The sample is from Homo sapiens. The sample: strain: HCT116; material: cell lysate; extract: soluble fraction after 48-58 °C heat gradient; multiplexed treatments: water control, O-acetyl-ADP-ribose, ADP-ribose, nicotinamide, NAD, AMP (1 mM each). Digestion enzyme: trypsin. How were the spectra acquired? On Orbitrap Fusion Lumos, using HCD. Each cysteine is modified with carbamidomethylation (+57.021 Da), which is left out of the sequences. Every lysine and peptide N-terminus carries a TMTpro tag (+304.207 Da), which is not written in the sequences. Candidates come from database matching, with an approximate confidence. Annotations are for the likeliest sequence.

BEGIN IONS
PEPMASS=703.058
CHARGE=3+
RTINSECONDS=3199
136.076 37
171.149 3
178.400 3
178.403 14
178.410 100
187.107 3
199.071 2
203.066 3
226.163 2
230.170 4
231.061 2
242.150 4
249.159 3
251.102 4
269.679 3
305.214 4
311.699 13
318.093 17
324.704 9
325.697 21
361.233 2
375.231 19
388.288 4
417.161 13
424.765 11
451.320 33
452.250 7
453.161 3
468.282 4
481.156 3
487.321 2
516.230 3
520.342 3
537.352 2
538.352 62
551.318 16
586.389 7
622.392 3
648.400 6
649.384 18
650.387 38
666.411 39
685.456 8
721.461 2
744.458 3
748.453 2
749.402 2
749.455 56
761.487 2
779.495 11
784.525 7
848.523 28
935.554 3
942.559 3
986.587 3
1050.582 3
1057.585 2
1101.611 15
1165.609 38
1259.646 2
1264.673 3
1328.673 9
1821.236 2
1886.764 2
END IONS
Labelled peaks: 538.35 -> y2; 749.46 -> b4; 666.41 -> y3; 1165.61 -> b8; 650.39 -> b3; 136.08 -> imm(Y); 451.32 -> y1; 848.52 -> b5; 649.38 -> y3-NH3; 318.09 -> int SDD; 551.32 -> b2; 1101.61 -> b8-CH4SO; 417.16 -> int VSDD; 779.50 -> y4; 1328.67 -> b9; 324.70 -> y3-H2O 2+; 685.46 -> b4-CH4SO; 452.25 -> b1; 586.39 -> b3-CH4SO; 784.53 -> b5-CH4SO; 648.40 -> y3-H2O; 242.15 -> int LQ; 305.21 -> intact tag; 622.39 -> a3; 269.68 -> y2 2+; 935.55 -> b6; 1050.58 -> b7; 1264.67 -> b9-CH4SO; 203.07 -> int SD; 187.11 -> int VS; 481.16 -> int SDDY; 986.59 -> b7-CH4SO; 520.34 -> y2-H2O; 942.56 -> y5; 721.46 -> a4; 487.32 -> b2-CH4SO; 231.06 -> int DD; 226.16 -> y1 2+; 1057.59 -> y6; 761.49 -> y4-H2O; 1259.65 -> y8
Sequences that fit:
1. M(+15.99)VVVVSDDYLQSK (99%)
Modified residues: oxidation on M1
Calculated monoisotopic mass: 2106.1528 Da
Explained intensity: 70%
Backbone bonds with an ion: 12 of 12
Protein match: Myeloid differentiation primary response protein MyD88 (MYD88, Q99836)